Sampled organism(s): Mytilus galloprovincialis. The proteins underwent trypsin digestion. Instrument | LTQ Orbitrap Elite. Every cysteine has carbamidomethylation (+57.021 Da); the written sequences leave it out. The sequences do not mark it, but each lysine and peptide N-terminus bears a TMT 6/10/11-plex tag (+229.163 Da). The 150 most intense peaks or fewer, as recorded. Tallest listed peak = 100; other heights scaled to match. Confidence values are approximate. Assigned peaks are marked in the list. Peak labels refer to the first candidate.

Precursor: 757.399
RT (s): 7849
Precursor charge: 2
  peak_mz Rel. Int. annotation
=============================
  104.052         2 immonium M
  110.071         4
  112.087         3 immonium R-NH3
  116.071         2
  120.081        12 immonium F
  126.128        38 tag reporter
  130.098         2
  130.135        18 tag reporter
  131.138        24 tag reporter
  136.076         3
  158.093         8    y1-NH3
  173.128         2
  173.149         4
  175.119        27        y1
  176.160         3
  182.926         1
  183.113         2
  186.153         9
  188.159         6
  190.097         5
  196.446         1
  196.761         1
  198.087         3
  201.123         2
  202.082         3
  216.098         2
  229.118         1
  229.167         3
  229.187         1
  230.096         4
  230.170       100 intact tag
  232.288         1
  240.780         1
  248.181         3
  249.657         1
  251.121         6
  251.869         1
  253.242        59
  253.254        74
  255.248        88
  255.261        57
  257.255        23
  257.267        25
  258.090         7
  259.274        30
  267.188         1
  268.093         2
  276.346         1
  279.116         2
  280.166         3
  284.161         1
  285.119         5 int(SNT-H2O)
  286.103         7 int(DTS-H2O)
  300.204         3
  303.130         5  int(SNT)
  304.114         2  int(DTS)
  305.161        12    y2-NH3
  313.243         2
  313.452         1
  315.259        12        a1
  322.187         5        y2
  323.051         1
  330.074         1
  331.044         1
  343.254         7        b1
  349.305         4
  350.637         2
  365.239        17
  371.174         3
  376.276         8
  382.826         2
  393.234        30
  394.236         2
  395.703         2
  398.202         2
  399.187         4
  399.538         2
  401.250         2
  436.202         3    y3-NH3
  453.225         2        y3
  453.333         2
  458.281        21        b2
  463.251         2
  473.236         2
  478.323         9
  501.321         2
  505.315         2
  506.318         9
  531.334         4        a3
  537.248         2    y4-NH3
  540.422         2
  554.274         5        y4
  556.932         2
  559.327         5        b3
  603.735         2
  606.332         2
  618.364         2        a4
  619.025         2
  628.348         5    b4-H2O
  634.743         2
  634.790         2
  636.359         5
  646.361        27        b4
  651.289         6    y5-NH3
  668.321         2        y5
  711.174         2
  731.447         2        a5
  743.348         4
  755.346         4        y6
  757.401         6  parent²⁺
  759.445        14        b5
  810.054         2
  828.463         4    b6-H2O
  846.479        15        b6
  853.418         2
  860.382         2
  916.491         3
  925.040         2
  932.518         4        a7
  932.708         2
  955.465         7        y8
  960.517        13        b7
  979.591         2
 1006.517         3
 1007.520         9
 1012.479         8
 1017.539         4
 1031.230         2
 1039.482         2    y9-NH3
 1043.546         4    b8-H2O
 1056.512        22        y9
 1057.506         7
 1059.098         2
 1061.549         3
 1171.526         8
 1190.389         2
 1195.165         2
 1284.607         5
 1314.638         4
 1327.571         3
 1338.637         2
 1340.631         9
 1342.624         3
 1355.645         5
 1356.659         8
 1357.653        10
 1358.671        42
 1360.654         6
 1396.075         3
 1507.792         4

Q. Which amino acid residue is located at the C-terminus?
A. Arginine, R.

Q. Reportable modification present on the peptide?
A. Negative.

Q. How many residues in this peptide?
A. Number of residues: 11.

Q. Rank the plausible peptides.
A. LDTSLSNTMFR (confident, 99%)

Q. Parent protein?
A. Large ribosomal subunit protein mL39 (MGAL_10B003567, A0A8B6FKD2), residues 274 to 284; it is shared, with other genes numbering 1.

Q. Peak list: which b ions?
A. b1, b2, b3, b4, b5, b6 and b7.

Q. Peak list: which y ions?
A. y1, y2, y3, y4, y5, y6, y8 and y9.